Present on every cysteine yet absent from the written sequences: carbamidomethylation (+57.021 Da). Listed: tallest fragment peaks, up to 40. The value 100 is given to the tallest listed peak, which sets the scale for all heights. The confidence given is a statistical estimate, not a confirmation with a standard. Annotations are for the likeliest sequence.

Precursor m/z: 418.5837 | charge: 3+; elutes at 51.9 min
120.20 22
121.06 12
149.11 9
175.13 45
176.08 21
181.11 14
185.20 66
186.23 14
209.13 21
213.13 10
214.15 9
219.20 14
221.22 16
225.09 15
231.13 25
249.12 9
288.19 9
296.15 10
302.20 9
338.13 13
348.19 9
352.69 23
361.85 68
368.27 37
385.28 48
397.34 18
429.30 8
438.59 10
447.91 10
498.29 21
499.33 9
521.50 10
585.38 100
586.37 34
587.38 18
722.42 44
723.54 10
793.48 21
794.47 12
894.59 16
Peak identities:
m/z 175.13: y1 +R
m/z 288.19: y2 +L
m/z 385.28: y3 +P
m/z 498.29: y4 +I
m/z 585.38: y5 +S
m/z 722.42: y6 +H
m/z 361.85: y6++
m/z 793.48: y7 +A
m/z 397.34: y7++
m/z 894.59: y8 +T
m/z 447.91: y8++
m/z 521.50: y9++ +F
m/z 348.19: y9+++
m/z 213.13: b2 +LV
m/z 368.27: y3-NH3
m/z 352.69: y6-H2O++
m/z 185.20: a2
m/z 120.20: imm(F)
m/z 499.33: y4 iso1
m/z 586.37: y5 iso1
m/z 723.54: y6 iso1
m/z 794.47: y7 iso1
Proposed sequence: LVFTAHSIPLR
Conf.: confident, 99%
Modifications: none; Molecular formula: C59H96N16O14; Theoretical neutral mass: 1252.7292 Da; Precursor error: +0.1 ppm; Intensity explained: 72%; Bonds covered: 9 of 10; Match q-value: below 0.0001; Precursor neutral mass: 1252.729 Da; Order not fixed by the main ion series: L1-V2

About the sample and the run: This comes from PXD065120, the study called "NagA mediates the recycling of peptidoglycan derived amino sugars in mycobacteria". The biological material was derived from Mycolicibacterium smegmatis. The enzyme used for digestion was trypsin. Source instrument: Orbitrap Fusion. Fragment tolerance: 0.5 m/z.